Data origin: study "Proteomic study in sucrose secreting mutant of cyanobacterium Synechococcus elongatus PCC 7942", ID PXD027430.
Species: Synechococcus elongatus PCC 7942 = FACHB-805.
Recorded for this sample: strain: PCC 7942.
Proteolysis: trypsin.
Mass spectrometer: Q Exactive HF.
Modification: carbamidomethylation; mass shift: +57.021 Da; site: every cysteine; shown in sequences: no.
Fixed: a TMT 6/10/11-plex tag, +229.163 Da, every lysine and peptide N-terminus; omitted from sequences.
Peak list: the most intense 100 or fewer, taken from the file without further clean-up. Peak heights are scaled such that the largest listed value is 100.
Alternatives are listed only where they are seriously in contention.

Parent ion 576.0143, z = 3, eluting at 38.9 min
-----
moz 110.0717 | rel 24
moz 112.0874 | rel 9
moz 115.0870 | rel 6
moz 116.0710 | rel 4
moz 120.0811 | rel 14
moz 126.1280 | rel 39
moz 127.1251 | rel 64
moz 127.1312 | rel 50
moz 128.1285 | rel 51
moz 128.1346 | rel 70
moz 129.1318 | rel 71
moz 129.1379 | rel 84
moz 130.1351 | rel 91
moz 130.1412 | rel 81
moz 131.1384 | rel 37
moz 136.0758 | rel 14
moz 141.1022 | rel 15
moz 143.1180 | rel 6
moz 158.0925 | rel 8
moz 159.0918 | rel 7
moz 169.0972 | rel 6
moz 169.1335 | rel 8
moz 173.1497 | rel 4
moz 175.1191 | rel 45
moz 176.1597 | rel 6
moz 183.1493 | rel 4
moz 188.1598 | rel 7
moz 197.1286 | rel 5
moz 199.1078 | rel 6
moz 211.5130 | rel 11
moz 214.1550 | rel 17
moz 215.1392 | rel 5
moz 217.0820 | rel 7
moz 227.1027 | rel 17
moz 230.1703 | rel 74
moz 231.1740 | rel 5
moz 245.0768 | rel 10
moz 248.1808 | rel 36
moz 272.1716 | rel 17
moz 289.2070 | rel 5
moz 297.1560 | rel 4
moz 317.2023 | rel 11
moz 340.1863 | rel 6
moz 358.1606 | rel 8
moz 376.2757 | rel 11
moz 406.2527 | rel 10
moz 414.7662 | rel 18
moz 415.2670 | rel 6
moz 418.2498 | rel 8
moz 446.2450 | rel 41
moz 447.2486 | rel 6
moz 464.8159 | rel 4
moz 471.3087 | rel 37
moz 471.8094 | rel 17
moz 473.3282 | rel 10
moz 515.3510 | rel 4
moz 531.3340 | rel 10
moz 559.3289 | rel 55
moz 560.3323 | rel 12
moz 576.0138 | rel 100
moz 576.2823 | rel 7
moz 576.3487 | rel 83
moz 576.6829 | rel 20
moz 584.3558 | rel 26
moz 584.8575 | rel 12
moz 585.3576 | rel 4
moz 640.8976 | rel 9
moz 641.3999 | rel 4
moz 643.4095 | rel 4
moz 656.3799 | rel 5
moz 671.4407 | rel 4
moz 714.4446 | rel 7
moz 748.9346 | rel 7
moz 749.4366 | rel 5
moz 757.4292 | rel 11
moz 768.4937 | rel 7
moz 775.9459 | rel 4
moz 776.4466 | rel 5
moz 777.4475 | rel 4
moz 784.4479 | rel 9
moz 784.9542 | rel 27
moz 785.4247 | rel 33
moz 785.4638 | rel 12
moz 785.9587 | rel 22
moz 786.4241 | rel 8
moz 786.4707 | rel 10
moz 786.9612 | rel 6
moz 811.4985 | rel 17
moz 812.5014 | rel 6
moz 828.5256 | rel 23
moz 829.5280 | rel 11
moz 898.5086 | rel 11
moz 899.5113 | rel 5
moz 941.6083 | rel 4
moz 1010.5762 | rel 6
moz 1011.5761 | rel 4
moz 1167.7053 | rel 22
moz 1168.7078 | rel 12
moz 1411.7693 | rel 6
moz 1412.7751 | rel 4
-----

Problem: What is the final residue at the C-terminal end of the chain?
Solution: Arginine, i.e. R.

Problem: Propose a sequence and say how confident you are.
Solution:
1) SELPELPAQKR	high

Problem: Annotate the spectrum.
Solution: 175.1191 = y1 +R | 828.5256 = y5 | 414.7662 = y5^2 | 941.6083 = y6 +L | 471.3087 = y6^2 | 1167.7053 = y8 +PE | 584.3558 = y8^2 | 640.8976 = y9^2 +L | 317.2023 = b1 +S | 446.2450 = b2 +E | 559.3289 = b3 +L | 656.3799 = b4 +P | 785.4247 = b5 +E | 898.5086 = b6 +L | 158.0925 = y1-NH3 | 515.3510 = y2-NH3 | 643.4095 = y3-NH3 | 714.4446 = y4-NH3 | 811.4985 = y5-NH3 | 406.2527 = y5-NH3^2 | 289.2070 = a1 | 418.2498 = a2 | 531.3340 = a3 | 757.4292 = a5 | 576.0138 = precursor^3 | 141.1022 = int PA-CO | 169.0972 = int PA | 199.1078 = int PE-CO | 227.1027 = int PE | 297.1560 = int PAQ | 340.1863 = int ELP | 112.0874 = R-NH3 immonium | 230.1703 = intact tag | 126.1280 = tag reporter | 127.1251 = tag reporter | 127.1312 = tag reporter | 128.1285 = tag reporter | 128.1346 = tag reporter | 129.1318 = tag reporter | 129.1379 = tag reporter | 130.1351 = tag reporter | 130.1412 = tag reporter | 131.1384 = tag reporter | 231.1740 = intact tag isotope | 415.2670 = y5^2 isotope | 447.2486 = b2 isotope | 471.8094 = y6^2 isotope | 560.3323 = b3 isotope | 576.3487 = precursor^3 isotope | 576.6829 = precursor^3 2nd isotope | 584.8575 = y8^2 isotope | 585.3576 = y8^2 2nd isotope | 641.3999 = y9^2 isotope | 786.4241 = b5 isotope | 812.5014 = y5-NH3 isotope | 829.5280 = y5 isotope | 899.5113 = b6 isotope | 1168.7078 = y8 isotope

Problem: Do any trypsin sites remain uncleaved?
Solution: 1 missed, following K10.

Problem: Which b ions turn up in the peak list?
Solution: b1, b2, b3, b4, b5 and b6.

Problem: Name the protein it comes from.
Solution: Aspartyl/glutamyl-tRNA(Asn/Gln) amidotransferase subunit B (gatB, Q31S19), residues 310 to 320; it is shared, with other genes numbering 1.

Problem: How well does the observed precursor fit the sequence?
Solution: Compared with the calculated m/z (576.0136), the error amounts to +1.2 ppm.